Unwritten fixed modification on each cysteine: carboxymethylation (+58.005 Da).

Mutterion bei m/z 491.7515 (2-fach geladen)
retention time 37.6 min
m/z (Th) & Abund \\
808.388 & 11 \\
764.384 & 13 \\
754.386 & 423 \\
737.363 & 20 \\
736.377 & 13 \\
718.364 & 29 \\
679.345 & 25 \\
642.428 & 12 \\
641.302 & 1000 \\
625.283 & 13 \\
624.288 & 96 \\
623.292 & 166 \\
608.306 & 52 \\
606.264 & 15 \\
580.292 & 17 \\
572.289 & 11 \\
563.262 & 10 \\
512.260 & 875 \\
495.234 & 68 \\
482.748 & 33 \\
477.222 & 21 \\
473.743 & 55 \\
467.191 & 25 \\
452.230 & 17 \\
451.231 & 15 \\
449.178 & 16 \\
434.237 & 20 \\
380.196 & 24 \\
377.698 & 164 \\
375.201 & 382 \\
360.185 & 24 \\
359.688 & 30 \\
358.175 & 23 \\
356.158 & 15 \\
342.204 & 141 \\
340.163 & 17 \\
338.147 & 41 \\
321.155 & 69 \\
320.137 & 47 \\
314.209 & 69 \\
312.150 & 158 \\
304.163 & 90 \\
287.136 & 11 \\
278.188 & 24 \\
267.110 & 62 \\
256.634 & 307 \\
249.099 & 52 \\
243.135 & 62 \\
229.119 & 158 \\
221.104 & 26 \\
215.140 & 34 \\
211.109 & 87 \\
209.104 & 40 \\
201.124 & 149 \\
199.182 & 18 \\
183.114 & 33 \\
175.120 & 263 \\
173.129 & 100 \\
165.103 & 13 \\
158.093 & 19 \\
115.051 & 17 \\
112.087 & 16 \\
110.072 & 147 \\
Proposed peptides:
- [Formyl]-SLLEHAER	80%
- S[Formyl]LLEHAER	10%
Source protein: Paramyosin (MEDL_24660, A0A8S3RM96); Protein positions: 617-624; Neutral mass: 981.488 Da
Matched peaks for the first candidate: 110.072 (Imm-H); 112.087 (Imm-R-17); 158.093 (y1-17); 175.120 (y1); 201.124 (a2); 209.104 (internal HA); 211.109 (b2-18); 215.140 (internal LE-28); 229.119 (b2); 243.135 (internal LE); 249.099 (internal EH-18); 256.634 (y4^2); 267.110 (internal EH); 287.136 (y2-17); 304.163 (y2); 312.150 (y5-18^2); 314.209 (a3); 320.137 (internal EHA-18); 321.155 (y5^2); 338.147 (internal EHA); 342.204 (b3); 358.175 (y3-17); 375.201 (y3); 377.698 (y6^2); 380.196 (internal LEH); 434.237 (y7^2); 451.231 (internal LEHA); 467.191 (internal EHAE); 482.748 (precursor-18^2); 495.234 (y4-17); 512.260 (y4); 608.306 (b5); 623.292 (y5-18); 641.302 (y5); 679.345 (b6); 736.377 (y6-18); 737.363 (y6-17); 754.386 (y6); 808.388 (b7)

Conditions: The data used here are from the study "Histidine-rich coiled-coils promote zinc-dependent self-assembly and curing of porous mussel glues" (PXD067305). The sample was obtained from Mytilus edulis. Digested with trypsin. Recorded on Orbitrap Fusion.